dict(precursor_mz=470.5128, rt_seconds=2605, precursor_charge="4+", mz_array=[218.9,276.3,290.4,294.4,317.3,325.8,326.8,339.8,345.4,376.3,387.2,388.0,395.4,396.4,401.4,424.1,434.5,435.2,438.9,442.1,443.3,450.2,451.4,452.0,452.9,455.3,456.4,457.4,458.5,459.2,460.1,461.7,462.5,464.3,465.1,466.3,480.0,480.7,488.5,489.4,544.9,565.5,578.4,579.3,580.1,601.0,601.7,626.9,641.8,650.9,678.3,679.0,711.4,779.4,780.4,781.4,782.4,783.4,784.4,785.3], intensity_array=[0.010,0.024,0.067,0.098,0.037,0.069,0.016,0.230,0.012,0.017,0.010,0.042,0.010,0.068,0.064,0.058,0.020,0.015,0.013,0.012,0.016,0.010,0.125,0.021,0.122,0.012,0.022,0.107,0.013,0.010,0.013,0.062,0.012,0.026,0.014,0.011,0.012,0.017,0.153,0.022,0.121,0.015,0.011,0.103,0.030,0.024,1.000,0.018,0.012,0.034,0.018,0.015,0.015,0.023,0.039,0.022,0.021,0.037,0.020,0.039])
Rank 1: [TMTpro]-NC[Carbamidomethyl]VILPHIGSATHR (strong, 90%)
Mods: a TMTpro tag on the N-terminus and carbamidomethylation on C2 | Formula: C75[13C]7H136N24[15N]2O22S | Monoisotopic mass: 1878.0219 Da | Bond coverage: 4 of 13 | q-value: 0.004 | Protein match: Glyoxylate reductase/hydroxypyruvate reductase (GRHPR, Q9UBQ7) | Organism: Homo sapiens | Measured neutral mass: 1878.022 Da | Order not fixed by the main ion series: N1-C2, P6-R14
Peak labels:
601.7 y11²⁺
339.8 b3²⁺
488.5 y9²⁺
452.9 b5²⁺
544.9 y10²⁺
579.3 b2
650.9 y12²⁺
580.1 b2+i

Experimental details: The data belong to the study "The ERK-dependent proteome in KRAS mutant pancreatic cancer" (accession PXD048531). The material is from Homo sapiens. Urea lysis, reduction/alkylation, LysC/trypsin digestion, TMTpro 16-plex labelling, high-pH RP fractionation (24 proteome fractions; Fe-NTA then TiO2 phosphoenrichment), nanoLC C18 120 min on Orbitrap Fusion Lumos, SPS-MS3 for proteome, HCD MS2 for phosphoproteome. Sample details: material: cultured cells; health: pancreatic ductal adenocarcinoma (KRAS mutant); extract: total peptides (global proteome); multiplexed conditions: SCH772984 1 uM vs vehicle (DMSO), 1 h and 24 h; fraction: 15. enzyme=trypsin. Tandem mass spectra were obtained on Orbitrap Fusion Lumos by means of CID fragmentation. Fragments were measured at unit resolution, so match them within 0.5 m/z.